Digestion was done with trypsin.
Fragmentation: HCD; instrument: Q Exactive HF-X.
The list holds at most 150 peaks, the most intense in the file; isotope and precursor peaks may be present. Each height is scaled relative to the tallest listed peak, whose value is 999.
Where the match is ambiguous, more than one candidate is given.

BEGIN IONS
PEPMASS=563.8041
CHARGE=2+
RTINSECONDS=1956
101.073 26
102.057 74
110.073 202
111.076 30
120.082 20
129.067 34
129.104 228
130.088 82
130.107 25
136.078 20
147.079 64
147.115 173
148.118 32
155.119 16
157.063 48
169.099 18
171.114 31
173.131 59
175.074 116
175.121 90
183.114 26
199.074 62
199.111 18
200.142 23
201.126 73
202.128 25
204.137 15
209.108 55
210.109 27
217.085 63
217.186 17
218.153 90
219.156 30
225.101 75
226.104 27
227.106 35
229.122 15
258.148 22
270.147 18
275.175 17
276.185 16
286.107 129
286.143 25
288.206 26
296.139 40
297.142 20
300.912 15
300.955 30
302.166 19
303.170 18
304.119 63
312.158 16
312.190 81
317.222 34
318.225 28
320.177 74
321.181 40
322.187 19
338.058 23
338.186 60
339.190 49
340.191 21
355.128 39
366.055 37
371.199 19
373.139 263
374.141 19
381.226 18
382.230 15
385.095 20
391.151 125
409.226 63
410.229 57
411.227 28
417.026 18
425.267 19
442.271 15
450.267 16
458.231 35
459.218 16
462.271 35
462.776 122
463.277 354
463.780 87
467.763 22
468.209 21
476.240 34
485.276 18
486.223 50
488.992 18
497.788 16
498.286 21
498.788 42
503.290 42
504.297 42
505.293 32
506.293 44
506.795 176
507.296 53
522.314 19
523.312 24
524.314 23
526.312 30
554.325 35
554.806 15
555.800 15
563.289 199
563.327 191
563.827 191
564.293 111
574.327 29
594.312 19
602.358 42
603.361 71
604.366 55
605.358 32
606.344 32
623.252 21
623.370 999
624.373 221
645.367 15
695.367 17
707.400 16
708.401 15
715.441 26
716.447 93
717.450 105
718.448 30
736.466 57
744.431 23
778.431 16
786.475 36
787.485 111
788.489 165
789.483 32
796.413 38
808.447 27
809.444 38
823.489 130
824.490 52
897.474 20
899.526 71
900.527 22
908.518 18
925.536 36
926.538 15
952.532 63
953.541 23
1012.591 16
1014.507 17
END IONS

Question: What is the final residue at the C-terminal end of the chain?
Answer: Arginine, R.

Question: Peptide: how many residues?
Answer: A total of 10 residues.

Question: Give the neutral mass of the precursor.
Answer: Result 1125.594 Da; calc: (m/z − 1.00728) × 2.

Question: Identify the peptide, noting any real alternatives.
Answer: SSESIPTHLR
P(correct): 99%

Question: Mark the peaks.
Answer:
| m/z | ion |
|---|---|
| 175.121 | y1 |
| 288.206 | y2 |
| 425.267 | y3 |
| 526.312 | y4 |
| 623.370 | y5 |
| 312.190 | y5++ |
| 823.489 | y7 |
| 952.532 | y8 |
| 175.074 | b2 |
| 304.119 | b3 |
| 391.151 | b4 |
| 605.358 | y5-H2O |
| 606.344 | y5-NH3 |
| 467.763 | y8-H2O++ |
| 157.063 | b2-H2O |
| 286.107 | b3-H2O |
| 373.139 | b4-H2O |
| 486.223 | b5-H2O |
| 147.079 | a2 |
| 102.057 | Imm-E |
| 110.073 | Imm-H |
| 111.076 | Imm-H M+1 |
| 374.141 | b4-H2O M+1 |
| 624.373 | y5 M+1 |
| 824.490 | y7 M+1 |
| 953.541 | y8 M+1 |
Another precursor seems to contribute: ISHAIVGEVAK/2 at m/z 562.33, with y1 147.115, b2 201.126, y2 218.153, y3 317.222, b3 338.186, b4 409.226, y5 503.290, y6 602.358, y7 715.441